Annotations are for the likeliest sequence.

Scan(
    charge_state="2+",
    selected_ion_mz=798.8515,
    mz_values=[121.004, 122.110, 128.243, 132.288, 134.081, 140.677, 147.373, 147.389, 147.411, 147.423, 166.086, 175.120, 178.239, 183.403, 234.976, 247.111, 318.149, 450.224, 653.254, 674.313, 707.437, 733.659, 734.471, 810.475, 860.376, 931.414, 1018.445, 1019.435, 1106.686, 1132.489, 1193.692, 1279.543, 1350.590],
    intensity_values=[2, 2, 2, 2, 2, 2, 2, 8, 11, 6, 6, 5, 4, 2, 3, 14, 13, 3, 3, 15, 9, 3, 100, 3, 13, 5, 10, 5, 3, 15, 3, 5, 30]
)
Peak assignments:
1350.590	y(13)
1132.489	y(11)
674.313	y(6)
247.111	b(2)
318.149	b(3)
860.376	y(8)
1018.445	y(10)
931.414	y(9)
175.120	y(1)
Best match: VM[+15.9949]AFNSAGEGPESER (99%)
Modified residues: oxidation on M2 | Formula: C65H101N19O26S | Calculated mass: 1595.6886 Da | Mass error: -0.1 ppm | Explained intensity: 38% | Cleavages seen: 8 of 14 | Precursor neutral mass: 1595.688 Da

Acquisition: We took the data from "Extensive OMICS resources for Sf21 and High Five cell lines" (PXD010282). Species in the dataset: Spodoptera frugiperda and Trichoplusia ni. The sample: strain: High Five; material: cells; extract: tryptic peptides, high pH reversed-phase prefractionated; method: MaxQuant Andromeda peak list, HCD FTMS. Digestion enzyme: trypsin. Processing: isotope clusters collapsed and converted to charge 1; other peaks left as measured.